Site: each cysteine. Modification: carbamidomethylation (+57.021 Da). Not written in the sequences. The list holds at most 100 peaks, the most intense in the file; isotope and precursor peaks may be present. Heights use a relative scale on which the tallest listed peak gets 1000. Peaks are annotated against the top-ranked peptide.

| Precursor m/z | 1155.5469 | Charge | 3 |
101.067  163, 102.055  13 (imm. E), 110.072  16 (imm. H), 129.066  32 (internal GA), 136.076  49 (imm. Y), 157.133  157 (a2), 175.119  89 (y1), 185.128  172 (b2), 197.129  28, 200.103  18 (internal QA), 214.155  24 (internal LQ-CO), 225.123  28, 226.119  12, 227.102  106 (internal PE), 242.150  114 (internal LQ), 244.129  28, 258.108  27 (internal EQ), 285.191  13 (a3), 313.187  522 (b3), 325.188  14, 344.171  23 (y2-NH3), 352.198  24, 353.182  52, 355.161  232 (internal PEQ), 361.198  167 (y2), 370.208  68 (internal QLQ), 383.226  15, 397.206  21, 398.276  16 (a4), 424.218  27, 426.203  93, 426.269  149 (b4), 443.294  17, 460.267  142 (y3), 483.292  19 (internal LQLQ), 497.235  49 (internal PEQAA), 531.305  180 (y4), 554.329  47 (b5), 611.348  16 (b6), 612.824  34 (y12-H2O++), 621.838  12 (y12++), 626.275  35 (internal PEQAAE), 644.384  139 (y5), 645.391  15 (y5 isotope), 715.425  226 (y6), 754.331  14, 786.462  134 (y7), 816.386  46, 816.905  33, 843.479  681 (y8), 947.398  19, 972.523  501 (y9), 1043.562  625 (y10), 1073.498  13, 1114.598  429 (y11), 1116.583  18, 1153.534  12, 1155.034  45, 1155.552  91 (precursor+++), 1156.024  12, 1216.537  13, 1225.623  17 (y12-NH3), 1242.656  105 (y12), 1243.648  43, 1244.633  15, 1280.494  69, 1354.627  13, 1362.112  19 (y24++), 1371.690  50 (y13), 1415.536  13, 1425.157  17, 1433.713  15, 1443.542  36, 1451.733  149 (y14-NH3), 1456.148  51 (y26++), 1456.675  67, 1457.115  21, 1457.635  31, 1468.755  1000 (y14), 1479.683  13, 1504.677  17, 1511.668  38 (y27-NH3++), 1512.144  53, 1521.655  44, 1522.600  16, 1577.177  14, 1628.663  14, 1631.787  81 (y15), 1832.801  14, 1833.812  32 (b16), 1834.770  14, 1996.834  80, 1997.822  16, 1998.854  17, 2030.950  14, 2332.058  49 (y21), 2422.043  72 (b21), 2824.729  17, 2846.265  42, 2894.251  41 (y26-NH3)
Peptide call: ALQLQGMYEVHVDSM[+15.9949]DYPEQAAEGAALAVWR [0.95]
Mods: oxidation on M15 | Formula: C152H230N40O49S2 | Calculated monoisotopic mass: 3463.6177 Da | Matched intensity: 83% | Bond coverage: 22 of 30 | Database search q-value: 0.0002 | Protein match: Cytosol aminopeptidase (loopin-1, Q7K2S9) | Residues: 137-167 | Organism: Drosophila melanogaster | Precursor neutral mass: 3463.619 Da | Residues whose order the peaks leave open: A1-L2, Y8-V10, H11-D16

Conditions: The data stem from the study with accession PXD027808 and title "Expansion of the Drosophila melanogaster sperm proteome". The sample is from Drosophila melanogaster. The sample: strain: w1118; material: sperm from seminal vesicles; time: 7 days old; medium: cornmeal medium. The peptides come from proteins digested with trypsin. The peptides were measured on Q Exactive.